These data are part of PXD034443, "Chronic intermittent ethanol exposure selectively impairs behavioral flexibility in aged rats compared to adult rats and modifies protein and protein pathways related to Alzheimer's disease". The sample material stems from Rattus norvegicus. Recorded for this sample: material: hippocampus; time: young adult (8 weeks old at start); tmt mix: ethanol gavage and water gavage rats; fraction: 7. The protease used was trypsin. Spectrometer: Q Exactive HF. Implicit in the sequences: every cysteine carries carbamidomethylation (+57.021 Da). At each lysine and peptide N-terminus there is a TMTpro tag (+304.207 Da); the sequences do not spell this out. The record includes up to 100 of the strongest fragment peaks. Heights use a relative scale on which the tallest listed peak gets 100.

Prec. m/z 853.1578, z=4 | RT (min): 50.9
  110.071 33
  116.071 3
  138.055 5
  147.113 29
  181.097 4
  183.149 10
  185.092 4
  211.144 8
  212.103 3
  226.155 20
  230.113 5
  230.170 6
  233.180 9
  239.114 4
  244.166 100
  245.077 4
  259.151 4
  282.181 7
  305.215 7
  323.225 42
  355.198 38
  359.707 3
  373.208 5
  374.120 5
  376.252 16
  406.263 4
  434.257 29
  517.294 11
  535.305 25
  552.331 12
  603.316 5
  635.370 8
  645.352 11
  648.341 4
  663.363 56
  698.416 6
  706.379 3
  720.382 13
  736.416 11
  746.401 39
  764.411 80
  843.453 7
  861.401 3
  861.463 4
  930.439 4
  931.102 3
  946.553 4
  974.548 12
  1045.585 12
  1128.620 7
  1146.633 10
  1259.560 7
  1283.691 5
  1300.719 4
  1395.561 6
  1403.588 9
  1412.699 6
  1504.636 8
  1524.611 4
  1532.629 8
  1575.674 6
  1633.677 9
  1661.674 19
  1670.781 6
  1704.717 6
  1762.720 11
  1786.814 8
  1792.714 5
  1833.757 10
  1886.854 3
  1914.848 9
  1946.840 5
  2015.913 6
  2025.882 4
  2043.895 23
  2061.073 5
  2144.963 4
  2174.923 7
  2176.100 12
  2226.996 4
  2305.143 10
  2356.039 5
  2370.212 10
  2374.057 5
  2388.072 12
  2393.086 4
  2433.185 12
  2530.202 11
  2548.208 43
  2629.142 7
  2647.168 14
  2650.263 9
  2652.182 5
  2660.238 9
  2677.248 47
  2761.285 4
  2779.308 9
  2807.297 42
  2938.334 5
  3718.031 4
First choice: ETQTPLATHQSEEDEEDEEMVEPK
Assignment confidence: 90%
Modifications: only the fixed ones
Theoretical neutral mass: 3408.6012 Da
Mass error: +0.3 ppm
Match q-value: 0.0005
Observed mass: 3408.602 Da
Order taken from the database: S11-E18, E19-K24
Assignments: 764.411 -> b4 | 663.363 -> b3 | 746.401 -> b4-H2O | 110.071 -> imm H | 434.257 -> b1 | 535.305 -> b2 | 974.548 -> b6 | 1045.585 -> b7 | 517.294 -> b2-H2O | 736.416 -> a4 | 645.352 -> b3-H2O | 1146.633 -> b8 | 635.370 -> a3 | 305.215 -> intact tag | 282.181 -> internal-PLA | 843.453 -> b5-H2O | 1128.620 -> b8-H2O | 374.120 -> internal-EED | 2374.057 -> b18 | 2356.039 -> b18-H2O | 1283.691 -> b9 | 2226.996 -> b17-H2O | 406.263 -> a1 | 946.553 -> a6 | 861.463 -> b5 | 706.379 -> b10^2